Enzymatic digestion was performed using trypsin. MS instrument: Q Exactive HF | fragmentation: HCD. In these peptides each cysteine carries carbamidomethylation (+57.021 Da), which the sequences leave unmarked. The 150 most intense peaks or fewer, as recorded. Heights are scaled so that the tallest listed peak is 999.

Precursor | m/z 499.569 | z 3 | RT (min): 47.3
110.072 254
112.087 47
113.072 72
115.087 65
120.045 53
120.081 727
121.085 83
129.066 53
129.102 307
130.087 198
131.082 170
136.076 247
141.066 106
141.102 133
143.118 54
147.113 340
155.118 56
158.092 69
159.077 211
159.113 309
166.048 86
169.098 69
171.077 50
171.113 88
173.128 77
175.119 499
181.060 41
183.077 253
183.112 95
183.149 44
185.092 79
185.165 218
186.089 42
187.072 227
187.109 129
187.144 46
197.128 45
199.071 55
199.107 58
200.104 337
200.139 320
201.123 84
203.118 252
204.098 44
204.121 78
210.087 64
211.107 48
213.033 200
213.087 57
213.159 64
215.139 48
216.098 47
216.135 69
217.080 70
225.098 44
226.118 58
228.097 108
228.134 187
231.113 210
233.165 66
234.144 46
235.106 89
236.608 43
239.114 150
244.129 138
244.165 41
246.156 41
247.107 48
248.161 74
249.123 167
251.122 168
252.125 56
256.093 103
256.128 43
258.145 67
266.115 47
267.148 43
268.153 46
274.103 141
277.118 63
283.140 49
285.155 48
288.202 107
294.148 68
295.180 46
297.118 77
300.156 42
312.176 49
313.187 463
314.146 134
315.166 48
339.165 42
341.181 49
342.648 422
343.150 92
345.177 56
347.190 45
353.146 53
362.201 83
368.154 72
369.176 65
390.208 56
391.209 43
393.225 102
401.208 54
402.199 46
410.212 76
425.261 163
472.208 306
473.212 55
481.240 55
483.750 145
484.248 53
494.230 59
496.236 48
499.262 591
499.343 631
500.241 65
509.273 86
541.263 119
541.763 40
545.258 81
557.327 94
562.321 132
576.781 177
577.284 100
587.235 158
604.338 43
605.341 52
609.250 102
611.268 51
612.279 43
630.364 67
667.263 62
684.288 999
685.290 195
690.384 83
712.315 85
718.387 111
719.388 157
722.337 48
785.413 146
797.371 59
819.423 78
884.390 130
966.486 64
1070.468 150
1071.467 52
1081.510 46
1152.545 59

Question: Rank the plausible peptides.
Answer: AQNLGESLPDCHR (confidence 99%)

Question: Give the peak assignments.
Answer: 110.072 [imm H], 112.087 [imm R-NH3], 158.092 [y1-NH3+], 175.119 [y1+], 183.077 [b2-NH3+], 200.104 [b2+], 228.097 [y3-NH3++], 236.608 [y3++], 256.093 [int. GES-H2O], 274.103 [int. GES], 285.155 [int. NLG], 297.118 [b3-NH3+], 300.156 [int. LGE], 312.176 [y2+], 314.146 [b3+], 342.648 [y5++], 343.150 [y5++ 13C], 472.208 [y3+], 473.212 [y3+ 13C], 587.235 [y4+], 667.263 [y5-NH3+], 684.288 [y5+], 685.290 [y5+ 13C], 797.371 [y6+], 1070.468 [y9+], 1071.467 [y9+ 13C]
Further peaks fit a co-eluting peptide: ASSVADFEQHHIR, 3+, precursor 499.58. Ions: 159.077 [b2+], 288.202 [y2+], 345.177 [b4+], 425.261 [y3+], 562.321 [y4+], 690.384 [y5+], 819.423 [y6+], 966.486 [y7+], 1081.510 [y8+]